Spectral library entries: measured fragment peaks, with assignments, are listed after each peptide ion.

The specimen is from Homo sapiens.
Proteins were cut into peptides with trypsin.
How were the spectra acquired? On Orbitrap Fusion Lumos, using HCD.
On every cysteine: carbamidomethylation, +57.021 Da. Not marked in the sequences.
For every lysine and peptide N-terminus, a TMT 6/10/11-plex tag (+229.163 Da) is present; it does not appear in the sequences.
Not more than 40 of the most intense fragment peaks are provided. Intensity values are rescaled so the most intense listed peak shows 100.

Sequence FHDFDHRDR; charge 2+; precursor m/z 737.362
110.0710	12	imm(H)
175.1185	61	y1
178.3268	34	?
230.1699	62	whole tag
290.1460	12	y2
349.2439	20	a1
377.2390	32	b1
409.1947	28	int. DHR
427.2049	16	?
514.2989	13	b2
523.2734	22	?
541.2844	9	?
548.2653	10	?
565.2955	39	y4-H2O
566.2802	26	y4-NH3
583.3054	32	y4
629.3239	62	b3
641.3024	8	b8-H2O(2+)
650.3064	25	b8(2+)
659.3106	12	?
671.2917	12	?
698.3412	12	?
707.3461	29	?
715.4447	8	?
716.3519	8	?
719.3504	27	?
719.8444	28	?
728.3581	63	prec-H2O(2+)
728.8472	39	prec-NH3(2+)
728.9568	16	?
776.3917	8	b4
827.3917	13	y6-H2O
828.3768	11	y6-NH3
845.4001	9	y6
891.4191	100	b5
1227.6127	7	?
1281.5867	10	b8-H2O
1299.6056	21	b8
1301.5770	8	?
1316.7754	28	?
Match probability: 98%

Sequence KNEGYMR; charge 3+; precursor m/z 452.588
116.0708	5	?
136.0757	14	imm(Y)
158.0923	13	y1-NH3
174.0697	6	?
175.1189	49	y1
178.3269	9	?
230.1702	31	whole tag
280.2204	11	?
289.1328	9	y2-NH3
294.2179	5	b1(2+)
351.2397	7	b2(2+)
401.7634	11	?
415.7602	16	b3(2+)
430.2751	6	?
444.2712	49	b4(2+)
446.9145	5	prec-NH3(3+)
483.3133	5	?
511.8049	57	?
525.8022	43	b5(2+)
526.2423	19	y4
563.7966	12	?
577.3235	4	?
591.3135	16	?
592.3079	16	?
599.3165	5	?
599.8170	38	?
600.3179	79	?
600.8198	100	?
729.3749	6	?
746.3796	6	?
747.3786	6	?
769.3271	14	y6
867.4831	5	?
895.4741	5	?
1025.4894	6	?
1028.4969	5	?
1041.4900	10	?
1043.4982	18	?
1045.5135	25	?
1047.5044	13	?
Match probability: 99%

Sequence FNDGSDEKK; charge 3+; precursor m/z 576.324
110.0713	5	?
156.1232	4	?
173.1498	6	?
178.3207	4	?
186.1532	4	?
230.1704	44	whole tag
285.1358	4	?
349.2447	3	a1
367.2719	6	y2(2+)
376.2766	12	y1
377.2390	9	b1
416.8068	3	?
431.7922	28	y3(2+)
491.2809	4	b2
561.3322	33	y6(2+)
570.3207	5	prec-H2O(3+)
606.3087	26	b3
618.8474	4	y7(2+)
675.8669	14	y8(2+)
685.3533	9	?
706.4504	4	?
707.4572	8	?
749.4010	14	?
776.9122	8	?
777.4148	11	?
777.9128	17	?
785.4205	20	?
785.9202	57	?
786.4243	100	?
860.4385	3	?
865.3879	18	b6
965.5287	5	?
966.5379	11	?
994.4360	4	b7
1195.5920	4	?
1399.6957	4	?
1412.7072	4	?
1414.6930	7	?
1416.7177	16	?
1418.7052	4	?
Match probability: 99%

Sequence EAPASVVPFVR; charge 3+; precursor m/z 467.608
110.0713	7	?
175.1191	19	y1
217.1337	12	int. PF-CO
223.1555	5	?
226.1189	5	?
230.1705	7	whole tag
238.1189	4	?
245.1287	12	int. PF
251.1507	9	?
257.1612	7	y2-NH3
259.6584	15	y4(2+)
274.1878	6	y2
334.1851	6	?
359.2137	13	b1
361.1996	9	?
369.7221	5	?
376.2770	5	?
402.2561	5	a2
421.2567	14	y3
430.2509	49	b2
433.2982	15	?
494.2733	5	?
501.2833	12	y4-NH3
518.3094	100	y4
546.3822	12	?
570.3426	5	a4
598.3406	25	b4
617.3773	19	y5
622.3314	5	?
657.3777	10	a5
659.4654	6	?
667.3614	46	b5-H2O
685.3720	61	b5
716.4458	5	y6
750.3886	5	?
756.4446	12	a6
766.4293	9	b6-H2O
784.4398	23	b6
803.4752	6	y7
821.4241	5	?
Match probability: 99%

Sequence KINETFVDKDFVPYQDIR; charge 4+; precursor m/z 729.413
175.1184	18	y1
178.3321	19	?
230.1700	16	whole tag
233.1281	6	int. PY-CO
261.1243	6	int. PY
280.2190	6	?
288.2032	100	y2
407.7819	6	b3(2+)
458.3051	6	?
472.3051	10	b4(2+)
504.2101	15	int. PYQD
522.8283	11	b5(2+)
558.3538	8	?
582.3662	5	?
596.3648	10	b6(2+)
614.9013	6	?
626.7066	42	b10(3+)
645.8964	6	b7(2+)
675.7295	28	b11(3+)
679.4195	11	?
699.4200	10	?
703.4130	21	b8(2+)
708.7533	25	b12(3+)
725.1656	8	prec-NH3(4+)
725.4092	7	?
743.4472	10	?
755.4204	12	y10(2+)
791.4085	26	y6
876.4857	22	b16(3+)
920.1782	12	?
920.5068	33	?
939.5568	9	b10(2+)
985.0575	9	?
985.5726	6	?
986.5284	5	y14(2+)
999.0950	6	?
1013.0909	13	b11(2+)
1037.5459	12	y8
1048.6299	6	?
1062.6251	24	b12(2+)
Match probability: 99%

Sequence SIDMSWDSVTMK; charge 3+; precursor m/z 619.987
132.0809	4	?
157.0971	5	?
159.0917	62	imm(W)
159.1130	8	?
175.1194	6	?
178.3172	5	?
178.3375	6	?
187.0865	6	?
205.1002	4	?
230.1701	24	whole tag
246.1238	4	int. SW-CO
274.1187	7	int. SW
285.0875	12	?
302.1141	8	int. WD
317.2031	8	b1
354.1093	4	?
371.1352	6	int. SWD-H2O
376.2763	67	y1
389.1469	5	int. SWD
430.2870	9	b2
507.3166	48	y2
545.3137	58	b3
608.3640	100	y3
648.3564	4	a4
676.3533	43	b4
707.4332	10	y4
735.3898	10	a5
745.3754	29	b5-H2O
763.3848	69	b5
794.4645	10	y5
909.4883	7	y6
921.4675	4	a6
932.4554	3	?
935.4337	7	?
949.4659	4	b6
950.4683	4	b6+i
1064.4882	18	b7
1133.5110	21	b8-H2O
1151.5189	7	b8
1152.5216	7	b8+i
Match probability: 99%